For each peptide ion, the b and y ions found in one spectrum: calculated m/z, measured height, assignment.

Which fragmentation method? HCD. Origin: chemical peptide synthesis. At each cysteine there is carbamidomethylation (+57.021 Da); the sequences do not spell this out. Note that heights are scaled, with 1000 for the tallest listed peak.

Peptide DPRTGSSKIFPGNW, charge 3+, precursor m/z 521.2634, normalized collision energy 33
[622.325,1000] b12(2+)
[205.097,925] y1
[473.214,247] y4
[545.288,211] b10(2+)
[319.140,154] y2
[471.754,127] b9(2+)
[431.235,126] y7(2+)
[701.321,94] b7
[679.347,84] b13(2+)
[415.212,79] b8(2+)
[597.301,74] y11(2+)
[829.416,67] b8
[527.257,41] b5
[861.462,34] y7
[1089.569,32] b10
[369.188,29] b3
[593.814,29] b11(2+)
[942.500,23] b9
[376.162,22] y3
[620.283,22] y5
[307.648,13] b6(2+)
[264.132,10] b5(2+)
[213.087,10] b2

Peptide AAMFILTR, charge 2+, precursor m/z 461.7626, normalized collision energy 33
[649.403,1000] y5
[502.335,768] y4
[780.444,435] y6
[389.251,393] y3
[143.081,198] b2
[175.119,146] y1
[274.122,131] b3
[276.167,120] y2
[851.481,64] y7
[421.190,39] b4
[325.205,35] y5(2+)

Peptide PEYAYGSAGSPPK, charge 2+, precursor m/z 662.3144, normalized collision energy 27
[227.103,1000] b2
[341.218,667] y3
[1097.526,666] y11
[863.426,558] y9
[700.362,528] y8
[390.166,445] b3
[934.463,391] y10
[461.203,343] b4
[1226.569,161] y12
[624.266,120] b5
[244.166,116] y2
[643.341,89] y7
[556.309,72] y6
[485.272,68] y5
[983.411,67] b10
[147.113,51] y1
[549.267,43] y11(2+)
[428.250,43] y4
[681.288,34] b6
[1080.463,29] b11
[768.320,20] b7

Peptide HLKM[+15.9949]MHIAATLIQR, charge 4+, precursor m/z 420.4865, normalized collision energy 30
[416.262,1000] y3
[303.178,904] y2
[175.119,450] y1
[526.281,319] b4
[525.273,314] b9(2+)
[251.150,263] b2
[575.797,190] b10(2+)
[397.694,168] b6(2+)
[529.346,157] y4
[454.236,140] b7(2+)
[489.754,121] b8(2+)
[208.634,102] y3(2+)
[127.087,31] b3(3+)
[384.200,26] b10(3+)

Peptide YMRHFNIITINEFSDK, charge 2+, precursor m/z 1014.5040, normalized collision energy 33
[1075.551,1000] b8
[349.172,872] y3
[739.326,809] y6
[953.457,652] y8
[496.240,603] y4
[1289.682,297] b10
[962.466,281] b7
[262.140,268] y2
[451.212,249] b3
[735.340,245] b5
[147.113,221] y1
[766.888,205] b12(2+)

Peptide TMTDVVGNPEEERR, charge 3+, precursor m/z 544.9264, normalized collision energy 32
[700.842,1000] y12(2+)
[592.805,441] y10(2+)
[650.318,296] y11(2+)
[543.270,258] y9(2+)
[493.736,151] y8(2+)
[233.095,118] b2
[175.119,58] y1
[331.220,58] y2
[766.362,55] y13(2+)
[408.204,48] y6(2+)
[986.465,33] y8
[815.401,28] y6
[460.263,21] y3
[589.305,21] y4
[334.143,11] b3
[465.225,9] y7(2+)
[166.114,8] y2(2+)
[449.170,8] b4

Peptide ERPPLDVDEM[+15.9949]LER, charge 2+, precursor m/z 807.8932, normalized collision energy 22
[743.372,1000] y12(2+)
[708.367,962] b6
[907.419,716] y7
[286.151,623] b2
[922.463,600] b8
[693.324,592] y5
[1329.635,460] y11
[175.119,260] y1
[665.321,190] y11(2+)
[564.281,125] y4
[1051.505,105] b9

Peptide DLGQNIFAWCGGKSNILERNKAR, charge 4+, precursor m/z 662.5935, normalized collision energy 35
[801.928,1000] y14(2+)
[721.913,847] y13(2+)
[1004.021,754] y17(2+)
[669.683,719] y17(3+)
[894.968,703] y15(2+)
[229.118,673] b2
[930.487,611] y16(2+)
[175.119,460] y1
[596.981,377] y15(3+)
[620.660,365] y16(3+)
[534.955,303] y14(3+)
[707.378,188] y18(3+)
[745.392,156] y19(3+)
[286.140,150] b3
[693.402,148] y12(2+)
[600.844,145] y10(2+)
[801.406,99] b21(3+)
[807.085,96] y21(3+)
[1117.584,92] y19(2+)
[1060.563,76] y18(2+)
[414.198,75] b4
[641.325,72] b6
[644.395,65] y5
[664.891,57] y11(2+)
[528.241,53] b5
[322.701,47] y5(2+)
[374.251,36] y3
[443.764,29] y7(2+)
[481.611,29] y13(3+)
[773.438,28] y6
[246.156,26] y2
[488.294,18] y4
[387.222,14] y6(2+)

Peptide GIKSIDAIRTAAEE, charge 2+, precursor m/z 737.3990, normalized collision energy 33
[1175.590,1000] y11
[975.474,561] y9
[652.346,463] y12(2+)
[1088.558,408] y10
[860.447,367] y8
[386.240,233] b4
[676.326,146] y6
[789.410,127] y7
[1303.685,119] y12
[171.113,91] b2
[148.060,78] y1
[299.208,73] b3
[663.872,54] b13(2+)
[614.351,52] b6
[499.324,50] b5
[599.351,44] b12(2+)
[563.833,40] b11(2+)
[1197.695,35] b12
[1126.658,26] b11
[277.103,24] y2
[685.388,23] b7
[954.573,18] b9
[348.140,17] y3
[798.472,14] b8
[708.888,13] y13(2+)
[528.314,12] b10(2+)
[520.225,12] y5
[1326.738,12] b13
[1055.621,8] b10
[477.790,6] b9(2+)

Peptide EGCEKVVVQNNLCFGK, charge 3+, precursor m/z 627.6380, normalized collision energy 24
[852.403,1000] y7
[624.317,568] y5
[511.233,568] y4
[802.376,481] b7
[738.360,430] y6
[980.462,430] y8
[901.445,292] b8
[490.735,253] y8(2+)
[204.134,252] y2
[351.203,249] y3
[540.269,207] y9(2+)
[847.921,197] y14(2+)
[767.906,153] y13(2+)
[147.113,151] y1
[1079.530,135] y9
[629.298,117] b11(2+)
[876.432,114] y15(2+)
[685.840,102] b12(2+)
[401.692,84] b7(2+)
[572.277,71] b10(2+)
[515.255,61] b9(2+)
[187.071,56] b2